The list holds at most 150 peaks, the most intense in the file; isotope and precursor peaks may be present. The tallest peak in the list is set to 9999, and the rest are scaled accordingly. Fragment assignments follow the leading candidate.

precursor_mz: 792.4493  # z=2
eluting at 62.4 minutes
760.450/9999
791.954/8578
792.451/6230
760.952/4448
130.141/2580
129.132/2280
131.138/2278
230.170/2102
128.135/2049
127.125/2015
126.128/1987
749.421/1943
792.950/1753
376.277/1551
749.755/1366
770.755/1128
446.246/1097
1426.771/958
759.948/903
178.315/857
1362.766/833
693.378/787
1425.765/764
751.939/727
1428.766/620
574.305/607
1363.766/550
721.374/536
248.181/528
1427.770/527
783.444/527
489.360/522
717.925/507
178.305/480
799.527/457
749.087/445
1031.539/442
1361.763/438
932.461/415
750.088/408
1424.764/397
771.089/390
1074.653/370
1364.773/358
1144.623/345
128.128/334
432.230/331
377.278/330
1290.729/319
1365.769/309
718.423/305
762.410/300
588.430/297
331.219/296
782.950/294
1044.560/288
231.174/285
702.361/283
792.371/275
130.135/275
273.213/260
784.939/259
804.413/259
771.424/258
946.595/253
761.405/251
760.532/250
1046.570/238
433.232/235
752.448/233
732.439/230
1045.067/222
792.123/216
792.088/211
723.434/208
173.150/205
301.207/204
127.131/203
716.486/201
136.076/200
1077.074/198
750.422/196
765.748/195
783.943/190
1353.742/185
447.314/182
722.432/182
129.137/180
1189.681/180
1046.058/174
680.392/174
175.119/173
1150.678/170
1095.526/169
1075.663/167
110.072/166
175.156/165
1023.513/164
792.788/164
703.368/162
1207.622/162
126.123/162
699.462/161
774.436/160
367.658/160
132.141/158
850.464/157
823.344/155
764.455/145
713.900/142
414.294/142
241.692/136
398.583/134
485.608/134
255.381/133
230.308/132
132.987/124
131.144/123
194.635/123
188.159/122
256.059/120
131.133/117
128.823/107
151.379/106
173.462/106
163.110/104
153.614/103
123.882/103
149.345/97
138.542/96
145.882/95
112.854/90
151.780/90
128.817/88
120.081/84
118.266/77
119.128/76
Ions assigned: y(1) at 376.277, y(2) at 489.360, y(3) at 588.430, y(4) at 716.486, b(1) at 331.219, b(2) at 446.246, b(3) at 574.305, b(4) at 721.374, y(4)-NH3 at 699.462, y(5)-CH4SO at 799.527, y(6)-CH4SO at 946.595, y(7)-CH4SO at 1074.653, y(8)-CH4SO at 1189.681, b(5)-CH4SO at 804.413, b(7)-CH4SO at 1031.539, b(8)-CH4SO at 1144.623, a(4) at 693.378, prec-CH4SO^2+ at 760.450, prec-H2O^2+ at 783.444, prec^2+ at 792.451, imm F at 120.081, tag ion at 230.170, reporter at 126.123, reporter at 126.128, reporter at 127.125, reporter at 127.131, reporter at 128.128, reporter at 128.135, reporter at 129.132, reporter at 129.137, reporter at 130.135, reporter at 130.141, reporter at 131.133, reporter at 131.138, reporter at 131.144, reporter iso1 at 132.141, tag ion iso1 at 231.174, y(1) iso1 at 377.278, prec-CH4SO^2+ iso1 at 760.952, prec-H2O^2+ iso1 at 783.943, prec^2+ iso1 at 792.950, y(7)-CH4SO iso1 at 1075.663
Peptide: [+229.1629]-TDQFM[+15.9949]QVLK[+229.1629]
Posterior probability: 0.90
PTMs: a TMT 6/10/11-plex tag on the N-terminus, oxidation on M5 and a TMT 6/10/11-plex tag on K9 | Precursor error: +2.9 ppm | Matched intensity: 57% | Bond coverage: 8 of 8 | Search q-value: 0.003 | Neutral mass: 1582.884 Da | Order not shown by the fragments: none

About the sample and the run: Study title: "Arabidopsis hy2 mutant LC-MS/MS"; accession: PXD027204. Sample origin: Arabidopsis thaliana. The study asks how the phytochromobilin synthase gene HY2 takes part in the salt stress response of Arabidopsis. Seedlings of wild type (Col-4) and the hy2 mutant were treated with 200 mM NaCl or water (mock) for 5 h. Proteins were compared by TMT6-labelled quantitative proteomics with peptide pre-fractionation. Recorded for this sample: strain: Col-4; material: seedlings; genotype: wild type; medium: half-strength Murashige and Skoog, 1% sucrose, agar; fraction: 5. Enzymatic digestion was performed using trypsin. The spectra come from Orbitrap Fusion Lumos, and fragmentation was by HCD.